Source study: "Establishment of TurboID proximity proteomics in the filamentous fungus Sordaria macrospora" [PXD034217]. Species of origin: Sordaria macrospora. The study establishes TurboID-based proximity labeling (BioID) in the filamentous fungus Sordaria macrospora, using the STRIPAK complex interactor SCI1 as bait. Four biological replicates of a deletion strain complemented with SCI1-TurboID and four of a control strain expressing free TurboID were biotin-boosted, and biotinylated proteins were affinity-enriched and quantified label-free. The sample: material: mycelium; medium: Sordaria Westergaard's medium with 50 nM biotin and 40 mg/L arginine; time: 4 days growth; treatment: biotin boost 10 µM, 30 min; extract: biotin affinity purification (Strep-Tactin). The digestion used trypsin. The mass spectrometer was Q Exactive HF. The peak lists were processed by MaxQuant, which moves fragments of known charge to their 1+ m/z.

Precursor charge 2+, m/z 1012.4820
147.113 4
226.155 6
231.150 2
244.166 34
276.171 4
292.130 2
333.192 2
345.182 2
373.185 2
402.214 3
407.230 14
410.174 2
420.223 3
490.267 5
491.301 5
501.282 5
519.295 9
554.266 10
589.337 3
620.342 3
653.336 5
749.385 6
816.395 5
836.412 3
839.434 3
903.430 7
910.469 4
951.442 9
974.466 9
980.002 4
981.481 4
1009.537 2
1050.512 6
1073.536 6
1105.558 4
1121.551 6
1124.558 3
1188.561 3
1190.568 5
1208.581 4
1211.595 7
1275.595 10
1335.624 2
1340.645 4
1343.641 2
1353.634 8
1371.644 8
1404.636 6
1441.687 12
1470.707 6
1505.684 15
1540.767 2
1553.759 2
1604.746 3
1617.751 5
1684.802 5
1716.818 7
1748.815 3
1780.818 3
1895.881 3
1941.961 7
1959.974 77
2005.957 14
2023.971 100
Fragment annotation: 147.113: y1; 226.155: y2-H2O; 244.166: y2; 276.171: b2; 292.130: FGS internal; 333.192: b3; 402.214: b4-H2O; 407.230: y3; 420.223: b4; 491.301: a5; 501.282: b5-H2O; 519.295: b5; 620.342: b6; 749.385: b7; 1275.595: y11; 1404.636: y12; 1505.684: y13; 1604.746: y14; 1617.751: b15; 1748.815: y16; 1780.818: b16; 1895.881: y17; 2023.971: prec
Possible identities:
* KFGSVTECDVASYVMYPK (0.99)
PTMs: none | Chemical formula: C91H138N20O28S2 | Monoisotopic mass: 2022.9431 Da | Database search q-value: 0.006 | Species: Sordaria macrospora | Observed mass: 2022.949 Da | Residues whose order the peaks leave open: C8-M15